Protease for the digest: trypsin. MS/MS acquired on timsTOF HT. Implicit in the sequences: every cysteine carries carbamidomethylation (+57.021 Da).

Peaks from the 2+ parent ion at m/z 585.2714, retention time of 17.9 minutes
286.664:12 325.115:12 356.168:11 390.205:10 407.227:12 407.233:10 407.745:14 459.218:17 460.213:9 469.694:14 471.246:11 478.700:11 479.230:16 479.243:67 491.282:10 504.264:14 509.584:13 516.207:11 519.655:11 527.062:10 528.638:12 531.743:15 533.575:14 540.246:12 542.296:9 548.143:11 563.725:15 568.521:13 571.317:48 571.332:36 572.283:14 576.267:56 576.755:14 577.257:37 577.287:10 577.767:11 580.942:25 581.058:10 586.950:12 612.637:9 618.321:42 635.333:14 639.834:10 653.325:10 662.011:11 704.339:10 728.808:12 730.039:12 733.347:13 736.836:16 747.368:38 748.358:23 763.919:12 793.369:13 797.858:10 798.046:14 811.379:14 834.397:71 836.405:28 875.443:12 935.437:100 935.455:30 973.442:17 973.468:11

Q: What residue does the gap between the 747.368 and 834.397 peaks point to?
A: The gap is 87.029, which matches serine (S), residue mass 87.032.

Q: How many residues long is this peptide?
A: 10 residues in total.

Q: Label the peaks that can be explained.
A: 390.205: y3 +QSR, 618.321: y5 +EV, 747.368: y6 +E, 834.397: y7 +S, 935.437: y8 +T, 459.218: y8-H2O++, 576.267: p-H2O++, 576.755: p-NH3++

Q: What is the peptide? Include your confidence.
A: AYTSEEVQSR, secure